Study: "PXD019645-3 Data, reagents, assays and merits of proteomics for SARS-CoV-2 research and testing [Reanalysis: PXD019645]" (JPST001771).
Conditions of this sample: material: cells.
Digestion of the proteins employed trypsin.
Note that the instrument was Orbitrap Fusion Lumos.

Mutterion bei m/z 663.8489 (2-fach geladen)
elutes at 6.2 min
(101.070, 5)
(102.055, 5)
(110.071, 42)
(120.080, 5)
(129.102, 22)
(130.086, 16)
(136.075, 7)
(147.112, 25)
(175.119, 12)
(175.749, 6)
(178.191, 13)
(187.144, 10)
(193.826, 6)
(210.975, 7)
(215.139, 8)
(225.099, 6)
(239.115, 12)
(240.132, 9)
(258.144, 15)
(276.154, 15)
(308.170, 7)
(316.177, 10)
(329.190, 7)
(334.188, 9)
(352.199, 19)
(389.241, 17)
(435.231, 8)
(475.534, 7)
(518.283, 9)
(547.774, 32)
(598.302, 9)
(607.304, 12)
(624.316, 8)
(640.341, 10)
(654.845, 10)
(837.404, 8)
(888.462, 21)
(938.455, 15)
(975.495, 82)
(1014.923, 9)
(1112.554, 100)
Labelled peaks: y(1) = 147.112; y(2) = 276.154; y(3) = 389.241; y(4) = 518.283; y(7) = 888.462; y(8) = 975.495; y(9) = 1112.554; y(10)^2 = 607.304; b(2) = 215.139; b(3) = 352.199; b(8) = 938.455; y(1)-H2O = 129.102; y(1)-NH3 = 130.086; y(2)-H2O = 258.144; y(9)-H2O^2 = 547.774; y(10)-H2O^2 = 598.302; b(3)-H2O = 334.188; a(2) = 187.144; precursor-H2O^2 = 654.845; int(HS) = 225.099; int(TH) = 239.115; immonium Q = 101.070; immonium E = 102.055; immonium H = 110.071
Proposed sequence: LTHSLQEELEK - 99%
Molecular formula: C57H95N15O21 | Theoretical neutral mass: 1325.6827 Da | Precursor mass error: +0.4 ppm | Bond coverage: 8 of 10 | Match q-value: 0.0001 | Precursor neutral mass: 1325.683 Da | Order not shown by the fragments: L5-E7